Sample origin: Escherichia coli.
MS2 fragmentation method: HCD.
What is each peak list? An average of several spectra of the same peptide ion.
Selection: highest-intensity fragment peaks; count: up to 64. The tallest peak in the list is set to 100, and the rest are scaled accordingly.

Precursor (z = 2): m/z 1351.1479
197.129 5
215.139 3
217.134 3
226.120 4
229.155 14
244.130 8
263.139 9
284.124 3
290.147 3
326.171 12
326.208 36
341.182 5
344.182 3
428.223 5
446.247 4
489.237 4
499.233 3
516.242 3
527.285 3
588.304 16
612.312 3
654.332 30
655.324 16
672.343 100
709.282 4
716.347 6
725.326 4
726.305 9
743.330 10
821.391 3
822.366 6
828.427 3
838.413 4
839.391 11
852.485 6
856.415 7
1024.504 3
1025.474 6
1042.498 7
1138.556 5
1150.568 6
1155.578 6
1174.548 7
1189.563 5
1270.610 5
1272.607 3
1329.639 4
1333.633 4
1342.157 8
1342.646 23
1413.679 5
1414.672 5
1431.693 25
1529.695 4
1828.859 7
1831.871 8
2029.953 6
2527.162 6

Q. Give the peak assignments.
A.
672.343: y_5
654.332: y_5-H2O
1431.693: y_12
1342.646: precursor-NH3++
655.324: y_5-NH3
326.171: int LDP
839.391: b_8-NH3
743.330: b_7
726.305: b_7-NH3
1342.157: precursor-H2O++
856.415: b_8
1042.498: b_9
1828.859: y_15-NH3
1150.568: y_19++
1155.578: b_10
716.347: y_12++
1025.474: b_9-NH3
2029.953: b_18
2527.162: b_22
1189.563: y_10
1414.672: y_12-NH3
1270.610: b_11
1138.556: b_10-NH3
1413.679: y_12-H2O
1529.695: y_13-NH3
838.413: b_8-H2O
725.326: b_7-H2O
446.247: y_3
821.391: y_14-H2O++
828.427: a_8
290.147: y_2

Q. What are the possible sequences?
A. SANENNLIWIDLEMTGLDPERDR (very high)